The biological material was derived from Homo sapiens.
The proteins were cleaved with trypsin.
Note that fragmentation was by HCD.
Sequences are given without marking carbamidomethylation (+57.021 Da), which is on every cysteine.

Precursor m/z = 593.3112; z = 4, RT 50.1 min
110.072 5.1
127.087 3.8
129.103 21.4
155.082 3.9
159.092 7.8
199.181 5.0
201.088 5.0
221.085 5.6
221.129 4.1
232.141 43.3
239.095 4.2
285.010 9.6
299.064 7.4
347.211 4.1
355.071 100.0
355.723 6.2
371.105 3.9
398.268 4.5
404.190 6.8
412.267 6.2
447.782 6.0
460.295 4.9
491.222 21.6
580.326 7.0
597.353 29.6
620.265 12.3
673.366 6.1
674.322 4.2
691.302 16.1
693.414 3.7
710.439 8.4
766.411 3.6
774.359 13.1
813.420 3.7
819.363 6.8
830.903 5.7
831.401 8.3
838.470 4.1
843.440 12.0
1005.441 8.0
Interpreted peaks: y2 232.141; y4 404.190; y5 491.222; y6 620.265; y7 691.302; y8 819.363; y9 1005.441; y12++ 674.322; y14++ 774.359; y15++ 830.903; b3 347.211; b4 460.295; b5 597.353; b6 710.439; b6++ 355.723; b7++ 412.267; b8++ 447.782; b5-NH3 580.326; b6-NH3 693.414; AE internal 201.088; immonium H 110.072; immonium W 159.092; y15++ isotope 831.401
Best candidate: KAFLHLLAEVDKWQAESGDGR
Probability correct: 99%
Alternatives: none close
Modifications: none
Elemental formula: C106H164N30O32
Theoretical neutral mass: 2369.2128 Da
Matched intensity: 54%
Cleavages seen: 14 of 20
Source protein: Receptor-type tyrosine-protein phosphatase U (PTPRU, Q92729)
Location: 1355-1375
Neutral mass: 2369.216 Da